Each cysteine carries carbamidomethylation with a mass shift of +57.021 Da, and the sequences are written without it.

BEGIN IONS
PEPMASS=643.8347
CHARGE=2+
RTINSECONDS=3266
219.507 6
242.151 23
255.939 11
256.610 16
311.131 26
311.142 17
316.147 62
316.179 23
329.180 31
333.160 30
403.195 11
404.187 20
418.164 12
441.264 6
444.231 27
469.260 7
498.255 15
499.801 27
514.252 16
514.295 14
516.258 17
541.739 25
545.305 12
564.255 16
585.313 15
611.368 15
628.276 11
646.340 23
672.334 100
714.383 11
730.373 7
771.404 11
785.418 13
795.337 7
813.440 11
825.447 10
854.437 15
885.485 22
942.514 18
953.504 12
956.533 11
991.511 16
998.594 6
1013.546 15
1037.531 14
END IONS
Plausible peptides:
- AAMAVLDVLSPAE (0.99)
Molecular formula: C56H95N13O19S
Calculated mass: 1285.6588 Da
Precursor mass error: -3.1 ppm
Explained intensity: 35%
Backbone bonds with an ion: 7 of 12
From protein: Holliday junction branch migration complex subunit RuvA (ruvA, B8H455)
Location: 86-98
Species: Caulobacter vibrioides
Observed mass: 1285.655 Da
Termini: one end was not made by the enzyme
Fragment matches: 316.147 [y3], 444.231 [b5], 498.255 [y5-H2O], 516.258 [y5], 672.334 [b7], 730.373 [y7], 771.404 [b8], 825.447 [y8-H2O], 942.514 [y9], 953.504 [b10-H2O], 1013.546 [y10]

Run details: Biological source: Caulobacter vibrioides NA1000. Proteolytic enzyme: trypsin. Mass spectrometer: timsTOF Pro.